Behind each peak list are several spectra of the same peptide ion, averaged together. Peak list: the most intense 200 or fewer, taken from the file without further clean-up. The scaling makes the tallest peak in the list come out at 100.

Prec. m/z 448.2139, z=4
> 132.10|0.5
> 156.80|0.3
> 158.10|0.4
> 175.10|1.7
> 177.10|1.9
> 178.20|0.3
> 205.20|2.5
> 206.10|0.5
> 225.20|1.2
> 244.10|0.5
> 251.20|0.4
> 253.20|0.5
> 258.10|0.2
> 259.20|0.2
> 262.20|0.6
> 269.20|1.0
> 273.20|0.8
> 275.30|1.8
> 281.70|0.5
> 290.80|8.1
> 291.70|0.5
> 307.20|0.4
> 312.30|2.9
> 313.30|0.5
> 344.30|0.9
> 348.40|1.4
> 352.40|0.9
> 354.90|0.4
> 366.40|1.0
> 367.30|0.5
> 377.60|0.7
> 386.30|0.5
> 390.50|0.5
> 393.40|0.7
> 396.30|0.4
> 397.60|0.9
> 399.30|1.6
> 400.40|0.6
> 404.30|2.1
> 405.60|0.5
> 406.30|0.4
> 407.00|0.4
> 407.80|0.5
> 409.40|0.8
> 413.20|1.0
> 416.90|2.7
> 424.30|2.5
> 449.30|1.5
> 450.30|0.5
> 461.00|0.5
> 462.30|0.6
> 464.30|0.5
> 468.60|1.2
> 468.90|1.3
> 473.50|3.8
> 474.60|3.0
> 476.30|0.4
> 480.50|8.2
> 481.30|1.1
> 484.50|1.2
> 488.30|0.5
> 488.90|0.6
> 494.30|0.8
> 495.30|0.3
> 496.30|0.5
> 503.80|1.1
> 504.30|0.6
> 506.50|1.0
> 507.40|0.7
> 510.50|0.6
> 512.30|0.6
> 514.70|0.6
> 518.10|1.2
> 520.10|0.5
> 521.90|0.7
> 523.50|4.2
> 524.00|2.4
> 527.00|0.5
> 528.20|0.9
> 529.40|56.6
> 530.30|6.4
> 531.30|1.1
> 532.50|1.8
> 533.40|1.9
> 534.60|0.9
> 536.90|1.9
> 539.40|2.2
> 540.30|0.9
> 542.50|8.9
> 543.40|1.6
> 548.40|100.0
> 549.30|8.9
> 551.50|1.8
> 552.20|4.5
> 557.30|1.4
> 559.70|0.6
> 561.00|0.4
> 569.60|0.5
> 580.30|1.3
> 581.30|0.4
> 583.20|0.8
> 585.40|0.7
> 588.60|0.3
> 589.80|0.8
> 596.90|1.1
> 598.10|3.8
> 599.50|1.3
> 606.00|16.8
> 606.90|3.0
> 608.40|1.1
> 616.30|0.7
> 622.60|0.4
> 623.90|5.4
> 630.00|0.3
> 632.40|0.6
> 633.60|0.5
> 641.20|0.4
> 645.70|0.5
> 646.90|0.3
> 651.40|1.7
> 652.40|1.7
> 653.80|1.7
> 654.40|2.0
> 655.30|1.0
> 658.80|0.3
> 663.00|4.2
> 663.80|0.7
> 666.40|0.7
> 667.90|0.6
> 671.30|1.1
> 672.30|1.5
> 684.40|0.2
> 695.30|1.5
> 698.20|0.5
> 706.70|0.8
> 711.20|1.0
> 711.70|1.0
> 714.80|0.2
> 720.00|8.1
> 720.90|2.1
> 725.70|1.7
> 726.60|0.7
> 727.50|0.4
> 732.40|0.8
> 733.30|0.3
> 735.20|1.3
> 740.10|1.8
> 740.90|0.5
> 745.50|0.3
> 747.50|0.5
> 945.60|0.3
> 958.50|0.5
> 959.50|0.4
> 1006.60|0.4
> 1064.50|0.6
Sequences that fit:
* FGFNEHLLHDMHHR | 99%
Modified residues: none | Elemental formula: C80H112N26O20S | Calculated monoisotopic mass: 1788.8267 Da | Matched intensity: 59% | Species: Escherichia coli
Peak annotations:
312.30 → y2
290.80 → y4^2+
416.90 → y6^2+
473.50 → y7^2+
598.10 → y9^2+
720.00 → y11^2+
480.50 → y11^3+
529.40 → y12^3+
205.20 → b2
606.00 → b10^2+
404.30 → b10^3+
542.50 → y13-18^3+
548.40 → b9^2+ or y13^3+

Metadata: Taxonomy: Escherichia coli. The data were collected using CID fragmentation. Expect fragment mass errors of up to 0.5 m/z.